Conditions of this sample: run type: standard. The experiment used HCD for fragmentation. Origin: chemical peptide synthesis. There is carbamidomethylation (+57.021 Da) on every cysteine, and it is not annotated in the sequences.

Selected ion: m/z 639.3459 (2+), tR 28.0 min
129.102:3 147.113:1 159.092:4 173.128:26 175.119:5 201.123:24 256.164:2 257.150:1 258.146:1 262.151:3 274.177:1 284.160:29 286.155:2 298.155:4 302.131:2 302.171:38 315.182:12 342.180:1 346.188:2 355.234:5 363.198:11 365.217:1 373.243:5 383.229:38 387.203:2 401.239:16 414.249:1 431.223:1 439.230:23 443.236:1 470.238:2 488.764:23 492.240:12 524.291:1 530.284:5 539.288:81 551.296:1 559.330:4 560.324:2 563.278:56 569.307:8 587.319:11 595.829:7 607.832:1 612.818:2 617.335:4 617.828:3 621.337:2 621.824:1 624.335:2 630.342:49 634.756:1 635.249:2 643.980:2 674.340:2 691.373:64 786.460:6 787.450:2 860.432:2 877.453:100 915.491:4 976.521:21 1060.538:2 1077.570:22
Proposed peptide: SLTVWKAETSR
Probability correct: 99%
Modified residues: none | Molecular formula: C56H92N16O18 | Matched intensity: 92% | Backbone bonds with an ion: 10 of 10 | Precursor neutral mass: 1276.677 Da
Ions assigned: imm W (159.092), a(2) (173.128), y(1) (175.119), b(2) (201.123), y(2) (262.151), a(3) (274.177), b(3)-H2O (284.160), int. VW (286.155), b(3) (302.171), int. WK (315.182), y(6)++ (346.188), y(3) (363.198), a(4) (373.243), b(4)-H2O (383.229), int. TVW (387.203), b(4) (401.239), int. VWK (414.249), y(7)++ (439.230), y(8)++ (488.764), y(4) (492.240), y(9)-H2O++ (530.284), y(9)++ (539.288), y(5) (563.278), b(5)-H2O (569.307), b(5) (587.319), y(10)++ (595.829), precursor-H2O++ (630.342), y(6) (691.373), y(7)-NH3 (860.432), y(7) (877.453), b(8) (915.491), y(8) (976.521), y(9)-NH3 (1060.538), y(9) (1077.570)